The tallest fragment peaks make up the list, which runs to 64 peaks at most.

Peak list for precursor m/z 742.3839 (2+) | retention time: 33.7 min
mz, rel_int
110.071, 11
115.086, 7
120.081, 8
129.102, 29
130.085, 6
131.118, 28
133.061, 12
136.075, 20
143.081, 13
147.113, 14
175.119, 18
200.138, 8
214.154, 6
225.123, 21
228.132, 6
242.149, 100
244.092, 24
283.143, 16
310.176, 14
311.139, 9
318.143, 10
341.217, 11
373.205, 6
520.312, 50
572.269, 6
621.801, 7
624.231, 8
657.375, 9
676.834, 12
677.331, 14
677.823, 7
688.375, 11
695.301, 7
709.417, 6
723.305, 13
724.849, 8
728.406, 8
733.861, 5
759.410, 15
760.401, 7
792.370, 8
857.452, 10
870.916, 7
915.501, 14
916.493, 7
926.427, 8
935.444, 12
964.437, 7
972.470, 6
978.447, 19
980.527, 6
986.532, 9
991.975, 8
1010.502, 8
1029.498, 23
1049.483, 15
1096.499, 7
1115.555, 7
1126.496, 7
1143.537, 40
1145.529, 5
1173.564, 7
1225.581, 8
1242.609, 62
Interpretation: IQVNGDEAHPLYK (confident, 99%)
Calculated mass: 1482.7467 Da; Precursor mass error: +4.4 ppm; Matched intensity: 57%; From protein: Glutathione peroxidase (100114603, A0A7M7G8T9); Position in protein: 143-155; Taxon: Nasonia vitripennis; Order taken from the database: I1-Q2, P10-L11
Fragment matches:
imm H	110.071
y1-H2O	129.102
y1-NH3	130.085
imm Y	136.075
y1	147.113
int(QV-CO)	200.138
a2	214.154
b2-NH3	225.123
int(QV)	228.132
b2	242.149
y2	310.176
b3	341.217
y4	520.312
y10^2	572.269
y11^2	621.801
y5	657.375
y12-H2O^2	676.834
y12-NH3^2	677.331
y6	728.406
prec-NH3^2	733.861
y7	857.452
b9	964.437
y8	972.470
y9	1029.498
y10	1143.537
y11-NH3	1225.581
y11	1242.609

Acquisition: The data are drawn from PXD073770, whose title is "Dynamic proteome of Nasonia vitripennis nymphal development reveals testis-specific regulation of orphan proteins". Species: Nasonia vitripennis. Digested with trypsin. The spectra were recorded on Q Exactive HF.